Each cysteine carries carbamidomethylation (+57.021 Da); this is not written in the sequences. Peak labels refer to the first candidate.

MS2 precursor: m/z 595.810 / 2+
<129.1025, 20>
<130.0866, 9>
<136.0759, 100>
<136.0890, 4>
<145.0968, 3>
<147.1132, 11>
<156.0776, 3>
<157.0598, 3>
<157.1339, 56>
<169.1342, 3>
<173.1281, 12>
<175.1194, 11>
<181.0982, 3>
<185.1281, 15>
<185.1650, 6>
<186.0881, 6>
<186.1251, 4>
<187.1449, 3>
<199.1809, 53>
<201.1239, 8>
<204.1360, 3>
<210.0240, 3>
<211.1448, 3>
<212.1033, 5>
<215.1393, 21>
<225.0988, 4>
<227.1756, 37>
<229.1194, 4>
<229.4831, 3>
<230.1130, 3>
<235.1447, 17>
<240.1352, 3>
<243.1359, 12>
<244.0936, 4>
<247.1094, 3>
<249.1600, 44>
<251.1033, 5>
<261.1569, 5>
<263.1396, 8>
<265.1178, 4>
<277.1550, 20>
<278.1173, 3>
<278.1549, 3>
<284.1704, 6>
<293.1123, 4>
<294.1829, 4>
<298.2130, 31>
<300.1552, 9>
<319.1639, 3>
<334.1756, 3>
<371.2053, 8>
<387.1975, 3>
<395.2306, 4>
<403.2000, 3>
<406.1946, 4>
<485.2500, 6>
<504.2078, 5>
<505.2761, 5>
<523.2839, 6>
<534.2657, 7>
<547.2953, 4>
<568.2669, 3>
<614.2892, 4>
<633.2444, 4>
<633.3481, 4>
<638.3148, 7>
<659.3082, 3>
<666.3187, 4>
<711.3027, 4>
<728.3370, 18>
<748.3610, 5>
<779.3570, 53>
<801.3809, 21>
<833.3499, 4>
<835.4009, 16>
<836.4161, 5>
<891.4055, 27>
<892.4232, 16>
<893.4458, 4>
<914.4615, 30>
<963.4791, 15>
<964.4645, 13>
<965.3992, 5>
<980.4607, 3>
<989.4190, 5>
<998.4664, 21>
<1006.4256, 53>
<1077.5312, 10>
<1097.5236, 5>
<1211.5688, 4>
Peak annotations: {"y(1) +K": 147.1132, "y(2) +F": 294.1829, "y(3) +T": 395.2306, "y(4) +Q": 523.2839, "y(5) +D": 638.3148, "y(6) +Y": 801.3809, "y(7) +I": 914.4615, "y(8) +Y": 1077.5312, "b(2) +IY": 277.1550, "y(1)-H2O": 129.1025, "y(1)-NH3": 130.0866, "y(4)-H2O": 505.2761, "b(6)-NH3": 779.3570, "a(2)": 249.1600, "Imm-Y": 136.0759}
Proposed peptide: IYIYDQTFK [0.99]
Modifications: none
Chemical formula: C58H83N11O16
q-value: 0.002
Precursor neutral mass: 1189.605 Da
Peptide ends: one end was not made by the enzyme

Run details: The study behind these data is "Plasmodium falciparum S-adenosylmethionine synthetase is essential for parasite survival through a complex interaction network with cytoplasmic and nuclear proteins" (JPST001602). Experimental condition: organism: Plasmodium falciparum; strain: NF54; extract: streptavidin pull-down of biotinylated proteins; method: nanoLC-MS/MS Orbitrap Exploris 480 DDA positive mode. Protease used: trypsin. Which fragmentation method? HCD.